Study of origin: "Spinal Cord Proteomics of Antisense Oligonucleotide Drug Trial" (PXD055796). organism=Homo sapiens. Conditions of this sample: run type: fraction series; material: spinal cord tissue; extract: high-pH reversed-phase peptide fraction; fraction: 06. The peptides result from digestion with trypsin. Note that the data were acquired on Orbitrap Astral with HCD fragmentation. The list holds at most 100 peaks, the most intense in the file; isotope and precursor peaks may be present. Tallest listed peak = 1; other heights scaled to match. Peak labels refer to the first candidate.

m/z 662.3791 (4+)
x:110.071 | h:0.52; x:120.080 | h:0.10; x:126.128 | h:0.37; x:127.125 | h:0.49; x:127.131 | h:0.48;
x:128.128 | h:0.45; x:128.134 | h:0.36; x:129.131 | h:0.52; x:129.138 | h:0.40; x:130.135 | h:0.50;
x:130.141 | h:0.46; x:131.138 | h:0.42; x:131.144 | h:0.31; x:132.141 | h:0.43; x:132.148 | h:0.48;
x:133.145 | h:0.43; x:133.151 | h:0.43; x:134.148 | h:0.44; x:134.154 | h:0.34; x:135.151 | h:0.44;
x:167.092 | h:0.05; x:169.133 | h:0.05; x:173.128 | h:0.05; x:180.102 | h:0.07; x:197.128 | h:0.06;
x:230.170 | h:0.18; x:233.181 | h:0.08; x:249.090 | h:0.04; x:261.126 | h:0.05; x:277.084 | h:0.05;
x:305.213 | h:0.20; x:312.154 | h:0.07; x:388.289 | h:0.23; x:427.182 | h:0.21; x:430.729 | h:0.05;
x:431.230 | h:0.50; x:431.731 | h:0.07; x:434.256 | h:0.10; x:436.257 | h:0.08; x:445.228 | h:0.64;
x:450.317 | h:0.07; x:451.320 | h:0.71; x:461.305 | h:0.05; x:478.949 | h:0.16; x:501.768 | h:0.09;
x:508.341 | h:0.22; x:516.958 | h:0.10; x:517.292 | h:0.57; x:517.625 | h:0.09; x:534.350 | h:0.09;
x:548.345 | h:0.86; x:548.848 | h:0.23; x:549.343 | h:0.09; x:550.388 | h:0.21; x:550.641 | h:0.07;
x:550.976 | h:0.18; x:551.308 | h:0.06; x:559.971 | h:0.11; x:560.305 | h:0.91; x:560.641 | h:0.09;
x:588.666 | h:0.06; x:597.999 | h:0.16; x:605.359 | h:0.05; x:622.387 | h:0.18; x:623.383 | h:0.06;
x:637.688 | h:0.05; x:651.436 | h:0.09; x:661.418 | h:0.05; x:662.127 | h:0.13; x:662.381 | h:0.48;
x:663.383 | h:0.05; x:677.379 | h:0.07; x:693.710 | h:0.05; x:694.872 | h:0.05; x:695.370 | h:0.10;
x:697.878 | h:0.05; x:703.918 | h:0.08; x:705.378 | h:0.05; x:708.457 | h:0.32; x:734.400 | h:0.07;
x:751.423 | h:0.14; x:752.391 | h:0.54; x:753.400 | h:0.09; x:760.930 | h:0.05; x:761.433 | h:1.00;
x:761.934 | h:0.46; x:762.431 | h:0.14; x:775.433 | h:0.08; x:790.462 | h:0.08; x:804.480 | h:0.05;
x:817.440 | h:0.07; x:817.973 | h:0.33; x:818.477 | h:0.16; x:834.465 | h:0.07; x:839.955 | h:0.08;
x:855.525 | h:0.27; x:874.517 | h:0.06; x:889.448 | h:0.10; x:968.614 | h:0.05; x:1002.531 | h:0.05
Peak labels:
y1 451.320
y2 550.388
y3 651.436
y4 708.457
y5 855.525
y6 968.614
b1 434.256
b4 695.370
b5 752.391
b6 889.448
b6++ 445.228
b7 1002.531
b7++ 501.768
b8+++ 478.949
b9++ 775.433
b9+++ 517.292
b10++ 839.955
b10+++ 560.305
b11+++ 597.999
precursor++++ 662.381
IK[+304.2071]D internal 661.418
K[+304.2071]DE internal 677.379
IK[+304.2071]DE internal 790.462
immonium H 110.071
immonium F 120.080
tag ion 305.213
reporter 126.128
reporter 127.125
reporter 127.131
reporter 128.128
reporter 128.134
reporter 129.131
reporter 129.138
reporter 130.135
reporter 130.141
reporter 131.138
reporter 131.144
reporter 132.141
reporter 132.148
reporter 133.145
reporter 133.151
reporter 134.148
reporter 134.154
reporter 135.151
b9+++ 13C 517.625
b10+++ 13C 560.641
b5 13C 753.400
Leading candidate: [+304.2071]-EFGGGHIK[+304.2071]DELFGTVK[+304.2071]
How sure: 99%
Mods: a TMTpro tag on the N-terminus, a TMTpro tag on K8 and a TMTpro tag on K16 | Molecular formula: C103[13C]21H195N23[15N]6O33 | Theoretical neutral mass: 2645.4999 Da | Backbone bonds with an ion: 13 of 15 | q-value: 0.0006 | Residues the ladder does not order: F2-G4